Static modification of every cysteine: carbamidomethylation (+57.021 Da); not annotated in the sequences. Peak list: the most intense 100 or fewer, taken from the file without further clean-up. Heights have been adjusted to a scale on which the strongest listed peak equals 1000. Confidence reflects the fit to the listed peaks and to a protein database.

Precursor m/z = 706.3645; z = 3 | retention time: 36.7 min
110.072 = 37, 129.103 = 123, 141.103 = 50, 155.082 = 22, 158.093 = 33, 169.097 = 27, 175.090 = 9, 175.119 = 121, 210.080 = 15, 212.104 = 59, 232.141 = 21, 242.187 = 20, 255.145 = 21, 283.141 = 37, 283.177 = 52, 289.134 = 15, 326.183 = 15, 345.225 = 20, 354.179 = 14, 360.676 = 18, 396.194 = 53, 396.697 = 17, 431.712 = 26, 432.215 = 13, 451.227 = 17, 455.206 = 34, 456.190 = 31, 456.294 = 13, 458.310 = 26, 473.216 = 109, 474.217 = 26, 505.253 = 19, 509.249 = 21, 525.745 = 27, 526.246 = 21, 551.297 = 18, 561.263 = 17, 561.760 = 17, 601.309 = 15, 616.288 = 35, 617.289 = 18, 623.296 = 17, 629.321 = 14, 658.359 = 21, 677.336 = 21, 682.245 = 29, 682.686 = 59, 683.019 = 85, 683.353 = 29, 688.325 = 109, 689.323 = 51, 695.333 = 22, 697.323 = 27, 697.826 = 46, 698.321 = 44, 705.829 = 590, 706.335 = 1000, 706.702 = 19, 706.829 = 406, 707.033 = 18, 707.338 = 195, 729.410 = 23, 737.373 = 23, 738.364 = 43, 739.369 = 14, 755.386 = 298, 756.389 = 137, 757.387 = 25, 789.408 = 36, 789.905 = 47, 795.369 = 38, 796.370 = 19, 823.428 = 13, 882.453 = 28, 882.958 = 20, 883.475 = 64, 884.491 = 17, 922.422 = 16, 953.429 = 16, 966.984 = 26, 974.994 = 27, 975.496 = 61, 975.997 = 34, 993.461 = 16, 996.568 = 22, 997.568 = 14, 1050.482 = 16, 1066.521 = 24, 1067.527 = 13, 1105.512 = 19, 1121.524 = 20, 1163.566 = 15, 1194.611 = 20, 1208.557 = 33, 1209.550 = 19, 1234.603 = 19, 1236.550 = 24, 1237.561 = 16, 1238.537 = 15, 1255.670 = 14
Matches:
1) APGGASVHNAMQLKPGKPNGW [99%]
Chemical formula: C93H145N29O26S; Mass error: +3.8 ppm; Bond coverage: 14 of 20; From protein: ADP-ribosylhydrolase ARH1 (ADPRH, P54922); Residues: 98-118; Organism: Homo sapiens; Measured neutral mass: 2116.072 Da; Stretches of unproven order: S6-V7, P15-G16, P18-W21
Ions assigned:
473.216: y4
601.309: y5
755.386: y7
883.475: y8
996.568: y9
1255.670: y11
789.408: y14^2
882.453: y16^2
974.994: y19^2
682.686: y20^3
169.097: b2
283.141: b4
354.179: b5
677.336: b8
396.194: b9^2
431.712: b10^2
993.461: b11
1121.524: b12
561.263: b12^2
1234.603: b13
455.206: y4-H2O
456.190: y4-NH3
738.364: y7-NH3
141.103: a2
255.145: a4
326.183: a5
212.104: int(PGG)
283.177: int(KPG)
551.297: int(PGKPNG)
110.072: imm H
396.697: b9^2 isotope
432.215: b10^2 isotope
474.217: y4 isotope
561.760: b12^2 isotope
683.019: y20^3 isotope
683.353: y20^3 2nd isotope
739.369: y7-NH3 isotope
756.389: y7 isotope
757.387: y7 2nd isotope
789.905: y14^2 isotope
882.958: y16^2 isotope
975.496: y19^2 isotope
975.997: y19^2 2nd isotope
997.568: y9 isotope

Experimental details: The sample was obtained from Homo sapiens. The peptide ions were fragmented by HCD.